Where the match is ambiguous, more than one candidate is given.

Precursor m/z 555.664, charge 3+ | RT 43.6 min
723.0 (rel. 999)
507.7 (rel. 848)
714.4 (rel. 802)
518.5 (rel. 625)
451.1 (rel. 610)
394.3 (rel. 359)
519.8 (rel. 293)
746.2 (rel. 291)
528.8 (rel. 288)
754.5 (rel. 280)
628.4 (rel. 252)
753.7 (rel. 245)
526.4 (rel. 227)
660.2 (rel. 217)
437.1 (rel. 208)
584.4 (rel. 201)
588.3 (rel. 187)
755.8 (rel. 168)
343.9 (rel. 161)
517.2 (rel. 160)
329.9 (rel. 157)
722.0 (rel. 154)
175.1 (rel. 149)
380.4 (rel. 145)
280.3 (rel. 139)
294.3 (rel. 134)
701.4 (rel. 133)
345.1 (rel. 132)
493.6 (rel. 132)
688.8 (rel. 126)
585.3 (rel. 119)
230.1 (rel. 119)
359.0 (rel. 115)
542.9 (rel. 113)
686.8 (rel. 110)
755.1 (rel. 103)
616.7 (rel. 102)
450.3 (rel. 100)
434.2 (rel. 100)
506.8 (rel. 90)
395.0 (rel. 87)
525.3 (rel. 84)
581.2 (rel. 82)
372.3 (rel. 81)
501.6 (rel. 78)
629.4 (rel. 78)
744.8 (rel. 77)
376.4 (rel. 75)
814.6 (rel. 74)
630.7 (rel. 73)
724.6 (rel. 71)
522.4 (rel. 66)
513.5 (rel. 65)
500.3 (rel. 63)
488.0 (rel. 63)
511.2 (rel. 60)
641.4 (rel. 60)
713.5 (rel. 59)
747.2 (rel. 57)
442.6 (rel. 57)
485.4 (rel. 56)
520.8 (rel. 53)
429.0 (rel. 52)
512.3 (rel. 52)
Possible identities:
1. [TMT6plex]-K[TMT6plex]VTLLAM[Oxidation]SGDR (very high)
Modifications: a TMT 6/10/11-plex tag on the N-terminus, a TMT 6/10/11-plex tag on K1 and oxidation on M7
Elemental formula: C66[13C]8H131N17[15N]2O21S
Bond coverage: 10 of 10
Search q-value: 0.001
Protein: ATP synthase gamma chain, chloroplastic (PECAL_2P14720, A0A8J2SDI0)
Position in protein: 107-117
Precursor neutral mass: 1663.970 Da
Residues whose order the peaks leave open: none
Matched peaks:
b5++	507.7
b4++	451.1
b3++	394.3
b10++	746.2
b8++	660.2
b2++	343.9
y1+	175.1
b1++	294.3
b9++	688.8
b6++	542.9
b7++	616.7
y4+	434.2
y5+	581.2

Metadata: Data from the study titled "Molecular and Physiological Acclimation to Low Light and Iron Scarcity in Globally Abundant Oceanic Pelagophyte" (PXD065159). The sample was sourced from Pelagomonas calceolata. The study examines how the marine pelagophyte Pelagomonas calceolata acclimates to combined iron and light limitation. Cultures grown at high or low light and iron replete, deplete, or iron-resupplied were sampled at day and night for TMT-labelled proteomics, pooled into five TMT 10-plex sets with internal reference channels and fractionated by high-pH chromatography. Sample conditions: strain: CCMP1756; material: cells; medium: Aquil synthetic seawater; mixed conditions: iron replete, deplete and resupply at high and low light, day and night, plus pooled reference; fraction: 3. The proteins were cleaved with trypsin. MS/MS on LTQ Orbitrap Velos, fragmentation by CID. Fragment m/z values are accurate only to about 0.5.